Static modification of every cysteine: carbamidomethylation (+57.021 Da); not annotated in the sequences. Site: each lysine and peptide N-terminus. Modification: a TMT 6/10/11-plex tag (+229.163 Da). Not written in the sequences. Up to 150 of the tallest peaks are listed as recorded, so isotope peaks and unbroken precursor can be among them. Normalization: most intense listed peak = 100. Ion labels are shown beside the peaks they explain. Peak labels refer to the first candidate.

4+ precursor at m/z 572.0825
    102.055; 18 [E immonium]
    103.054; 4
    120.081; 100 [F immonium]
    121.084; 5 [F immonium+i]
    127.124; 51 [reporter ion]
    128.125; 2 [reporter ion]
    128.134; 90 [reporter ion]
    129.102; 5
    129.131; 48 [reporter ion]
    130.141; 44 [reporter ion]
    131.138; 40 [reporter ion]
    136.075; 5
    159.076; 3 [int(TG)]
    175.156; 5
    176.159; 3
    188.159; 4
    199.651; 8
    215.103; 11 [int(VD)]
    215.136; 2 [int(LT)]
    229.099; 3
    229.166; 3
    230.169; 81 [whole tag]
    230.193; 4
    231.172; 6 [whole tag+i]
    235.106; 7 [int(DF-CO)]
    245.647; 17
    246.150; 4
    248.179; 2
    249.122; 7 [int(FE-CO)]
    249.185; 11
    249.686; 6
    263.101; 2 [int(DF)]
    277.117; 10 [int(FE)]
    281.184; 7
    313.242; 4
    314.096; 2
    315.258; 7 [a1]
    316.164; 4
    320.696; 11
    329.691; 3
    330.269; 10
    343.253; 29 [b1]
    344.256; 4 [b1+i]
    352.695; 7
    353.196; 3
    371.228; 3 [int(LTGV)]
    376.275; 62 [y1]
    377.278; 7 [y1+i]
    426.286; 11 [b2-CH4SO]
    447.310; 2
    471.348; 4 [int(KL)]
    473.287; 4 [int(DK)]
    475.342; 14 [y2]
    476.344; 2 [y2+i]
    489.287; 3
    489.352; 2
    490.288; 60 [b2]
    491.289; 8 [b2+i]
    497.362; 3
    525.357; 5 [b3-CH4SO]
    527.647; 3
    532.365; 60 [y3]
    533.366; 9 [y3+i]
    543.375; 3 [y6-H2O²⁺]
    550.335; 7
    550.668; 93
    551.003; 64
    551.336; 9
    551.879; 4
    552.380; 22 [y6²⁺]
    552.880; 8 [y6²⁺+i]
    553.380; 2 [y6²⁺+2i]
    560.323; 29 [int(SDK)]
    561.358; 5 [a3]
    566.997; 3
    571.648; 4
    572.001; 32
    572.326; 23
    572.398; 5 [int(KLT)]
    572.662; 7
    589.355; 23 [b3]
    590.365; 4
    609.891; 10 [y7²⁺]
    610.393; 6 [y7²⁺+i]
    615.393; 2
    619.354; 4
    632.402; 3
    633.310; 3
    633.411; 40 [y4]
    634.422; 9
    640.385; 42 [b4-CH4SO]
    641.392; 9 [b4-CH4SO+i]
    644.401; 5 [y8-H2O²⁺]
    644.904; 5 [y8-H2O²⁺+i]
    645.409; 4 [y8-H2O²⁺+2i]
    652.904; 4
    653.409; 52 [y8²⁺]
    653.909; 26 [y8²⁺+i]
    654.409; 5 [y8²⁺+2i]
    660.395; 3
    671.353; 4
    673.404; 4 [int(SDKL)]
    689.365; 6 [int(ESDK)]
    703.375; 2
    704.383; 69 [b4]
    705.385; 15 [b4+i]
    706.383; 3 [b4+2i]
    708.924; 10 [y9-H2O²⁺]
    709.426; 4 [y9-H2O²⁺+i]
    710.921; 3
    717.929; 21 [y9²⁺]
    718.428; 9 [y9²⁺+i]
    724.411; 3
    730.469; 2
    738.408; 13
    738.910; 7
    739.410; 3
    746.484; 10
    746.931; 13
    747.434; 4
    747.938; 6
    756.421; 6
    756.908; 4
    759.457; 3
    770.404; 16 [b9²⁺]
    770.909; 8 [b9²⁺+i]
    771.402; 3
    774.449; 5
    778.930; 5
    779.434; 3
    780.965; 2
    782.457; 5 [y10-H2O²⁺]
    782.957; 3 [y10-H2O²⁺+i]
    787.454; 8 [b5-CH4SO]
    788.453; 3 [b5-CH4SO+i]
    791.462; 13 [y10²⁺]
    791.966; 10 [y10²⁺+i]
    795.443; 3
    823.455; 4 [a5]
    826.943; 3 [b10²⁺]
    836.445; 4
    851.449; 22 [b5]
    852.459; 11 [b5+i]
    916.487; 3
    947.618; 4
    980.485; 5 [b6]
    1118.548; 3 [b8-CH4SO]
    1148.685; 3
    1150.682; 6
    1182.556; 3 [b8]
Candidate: LM(+15.99)VDFESDKLTGVK (secure)
PTMs: oxidation on M2
Precursor error: +2.3 ppm
Bond coverage: 13 of 13
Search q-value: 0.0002
Neutral mass: 2284.301 Da

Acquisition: The biological material was derived from Gallus gallus. Recorded for this sample: strain: specific-pathogen-free chicken; material: bursa of Fabricius; fraction: 5. Enzyme used for proteolysis: trypsin. Fragment spectra were generated by HCD and measured on Q Exactive Plus.